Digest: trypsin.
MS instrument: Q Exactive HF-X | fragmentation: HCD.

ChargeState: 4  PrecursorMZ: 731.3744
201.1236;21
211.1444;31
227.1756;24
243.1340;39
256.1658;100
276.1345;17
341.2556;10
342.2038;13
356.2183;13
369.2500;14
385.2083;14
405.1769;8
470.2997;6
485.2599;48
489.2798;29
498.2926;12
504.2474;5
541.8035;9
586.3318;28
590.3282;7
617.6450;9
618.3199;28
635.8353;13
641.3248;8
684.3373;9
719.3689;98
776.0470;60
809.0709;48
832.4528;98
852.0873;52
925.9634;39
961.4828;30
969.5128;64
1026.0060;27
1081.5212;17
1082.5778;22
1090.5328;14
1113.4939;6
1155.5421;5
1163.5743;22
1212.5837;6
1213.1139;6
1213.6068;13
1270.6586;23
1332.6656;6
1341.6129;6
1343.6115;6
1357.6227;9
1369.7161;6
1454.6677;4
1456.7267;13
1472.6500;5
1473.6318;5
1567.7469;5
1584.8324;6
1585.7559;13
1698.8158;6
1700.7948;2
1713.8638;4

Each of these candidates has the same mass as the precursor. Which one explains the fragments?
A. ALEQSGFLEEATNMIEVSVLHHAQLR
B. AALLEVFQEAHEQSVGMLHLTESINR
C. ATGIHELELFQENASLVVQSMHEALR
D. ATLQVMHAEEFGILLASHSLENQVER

Answer B: AALLEVFQEAHEQSVGMLHLTESINR. Matched b and y ions stand at 0 for A, 25 for B, 1 for C and 0 for D.

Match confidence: confident, 99%
Ions assigned: 489.2798: y4 | 618.3199: y5 | 719.3689: y6 | 832.4528: y7 | 969.5128: y8 | 485.2599: y8++ | 541.8035: y9++ | 1270.6586: y11 | 635.8353: y11++ | 1369.7161: y12 | 1584.8324: y14 | 1713.8638: y15 | 925.9634: y16++ | 617.6450: y16+++ | 961.4828: y17++ | 641.3248: y17+++ | 1026.0060: y18++ | 684.3373: y18+++ | 1163.5743: y20++ | 776.0470: y20+++ | 809.0709: y21+++ | 852.0873: y22+++ | 256.1658: b3 | 369.2500: b4 | 498.2926: b5 | 1081.5212: y19-NH3++ | 341.2556: a4 | 470.2997: a5 | 201.1236: SI internal | 227.1756: LL internal | 243.1340: LE internal | 276.1345: FQ internal | 342.2038: LEV internal | 356.2183: LLE internal | 405.1769: FQE internal | 504.2474: EVFQ internal